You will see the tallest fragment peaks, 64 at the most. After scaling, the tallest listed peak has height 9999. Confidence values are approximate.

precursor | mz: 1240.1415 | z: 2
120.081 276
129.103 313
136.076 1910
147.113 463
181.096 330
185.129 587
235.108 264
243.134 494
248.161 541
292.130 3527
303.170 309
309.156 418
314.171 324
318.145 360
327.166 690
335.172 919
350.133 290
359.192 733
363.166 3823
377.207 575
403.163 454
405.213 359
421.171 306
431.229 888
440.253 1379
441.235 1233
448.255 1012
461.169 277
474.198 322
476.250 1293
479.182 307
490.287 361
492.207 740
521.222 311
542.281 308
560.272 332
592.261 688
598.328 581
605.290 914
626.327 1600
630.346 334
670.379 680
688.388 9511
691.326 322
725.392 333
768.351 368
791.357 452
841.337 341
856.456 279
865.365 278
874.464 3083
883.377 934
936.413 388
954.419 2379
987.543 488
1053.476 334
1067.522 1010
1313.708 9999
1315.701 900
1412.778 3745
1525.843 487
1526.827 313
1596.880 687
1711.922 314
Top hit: AGYAIEYDAIVPTQLWPTLETK
Confidence in the match: 0.99
Theoretical neutral mass: 2478.2682 Da; Precursor mass error: +0.1 ppm; Intensity explained: 85%; Bonds covered: 16 of 21; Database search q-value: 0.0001; From protein: tRNA uridine 5-carboxymethylaminomethyl modification enzyme MnmG (mnmG, P25812); Residues: 339-360; Observed mass: 2478.268 Da
Peaks accounted for:
129.103,y1-H2O
136.076,immonium Y
147.113,y1
185.129,internal-AI
235.108,internal-YA
243.134,internal-IE
248.161,y2
292.130,b3
309.156,internal-PTQ-H2O
314.171,internal-AIE
327.166,internal-PTQ
335.172,a4
350.133,internal-YDA
359.192,y3-H2O
363.166,b4
377.207,y3
405.213,internal-GYAI
440.253,internal-PTQL
441.235,internal-PTLE
448.255,a5
476.250,b5
490.287,y4
521.222,internal-IEYD
542.281,internal-PTLET
605.290,b6
626.327,internal-PTQLW
670.379,y6-H2O
688.388,y6
768.351,b7
856.456,y15 2+
865.365,b8-H2O
874.464,y7
883.377,b8
936.413,b9-H2O
954.419,b9
987.543,y8
1313.708,y11
1412.778,y12
1525.843,y13
1596.880,y14
1711.922,y15

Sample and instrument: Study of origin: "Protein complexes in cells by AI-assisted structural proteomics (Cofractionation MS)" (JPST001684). In terms of species, the sample is from Bacillus subtilis subsp. subtilis str. 168. Recorded for this sample: strain: 168. Proteolysis: trypsin. What were the spectra measured on? Q Exactive.